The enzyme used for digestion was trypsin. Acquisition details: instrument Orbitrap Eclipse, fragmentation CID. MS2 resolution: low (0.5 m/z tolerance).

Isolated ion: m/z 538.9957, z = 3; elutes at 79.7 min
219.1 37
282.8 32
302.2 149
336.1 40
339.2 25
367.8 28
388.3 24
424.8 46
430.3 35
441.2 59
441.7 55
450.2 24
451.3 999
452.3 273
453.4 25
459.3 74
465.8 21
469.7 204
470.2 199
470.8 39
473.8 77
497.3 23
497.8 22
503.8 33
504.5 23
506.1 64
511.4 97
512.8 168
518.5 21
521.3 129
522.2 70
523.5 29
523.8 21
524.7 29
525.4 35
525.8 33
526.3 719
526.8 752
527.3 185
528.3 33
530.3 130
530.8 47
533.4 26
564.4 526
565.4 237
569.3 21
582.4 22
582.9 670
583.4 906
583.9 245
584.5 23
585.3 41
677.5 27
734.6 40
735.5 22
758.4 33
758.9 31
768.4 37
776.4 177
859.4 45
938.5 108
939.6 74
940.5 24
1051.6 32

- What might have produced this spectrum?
  [TMTpro]-GGEYGLGLIK[TMTpro]
Estimated probability: 99%

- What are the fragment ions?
  451.3 [y1], 452.3 [y1+i], 469.7 [b7^2], 526.3 [b8^2], 530.3 [b3-18], 564.4 [y2], 565.4 [y2+i], 582.9 [b9^2], 677.5 [y3], 734.6 [y4], 735.5 [y4+i], 768.4 [b5], 938.5 [b7], 939.6 [b7+i], 1051.6 [b8]

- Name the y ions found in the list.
  y1, y2, y3 and y4.

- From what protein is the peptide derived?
  D-alanyl-D-alanine carboxypeptidase (KY5_2767c, A0A291Q8H2), residues 315 to 324.